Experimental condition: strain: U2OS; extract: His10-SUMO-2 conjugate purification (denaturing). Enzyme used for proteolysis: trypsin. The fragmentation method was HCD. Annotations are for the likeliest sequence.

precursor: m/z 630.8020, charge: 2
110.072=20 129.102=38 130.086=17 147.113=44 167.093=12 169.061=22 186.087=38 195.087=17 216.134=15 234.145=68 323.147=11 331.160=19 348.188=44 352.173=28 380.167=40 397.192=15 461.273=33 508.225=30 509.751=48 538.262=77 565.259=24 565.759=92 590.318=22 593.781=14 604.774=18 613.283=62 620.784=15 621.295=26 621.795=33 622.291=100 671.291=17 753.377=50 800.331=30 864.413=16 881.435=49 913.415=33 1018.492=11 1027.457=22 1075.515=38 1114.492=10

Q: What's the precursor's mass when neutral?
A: Mass (neutral) 1259.589 Da, computed as (m/z − 1.00728) × 2.

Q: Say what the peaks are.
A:
  147.113 y1
  234.145 y2
  348.188 y3
  461.273 y4
  590.318 y5
  753.377 y6
  881.435 y7
  1018.492 y8
  509.751 y8 2+
  1075.515 y9
  538.262 y9 2+
  186.087 b2
  380.167 b4
  508.225 b5
  671.291 b6
  800.331 b7
  913.415 b8
  1027.457 b9
  1114.492 b10
  129.102 y1-H2O
  130.086 y1-NH3
  216.134 y2-H2O
  331.160 y3-NH3
  864.413 y7-NH3
  593.781 y10-NH3 2+
  169.061 b2-NH3
  352.173 a4
  621.795 p-H2O 2+
  622.291 p-NH3 2+
  167.093 int. GH-CO
  195.087 int. GH
  323.147 int. QGH
  110.072 immonium H

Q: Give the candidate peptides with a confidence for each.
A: GQGHQYELNSK
Posterior probability: 99%

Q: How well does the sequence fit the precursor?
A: The m/z calculates to 630.8020, so the error is 0.0 ppm.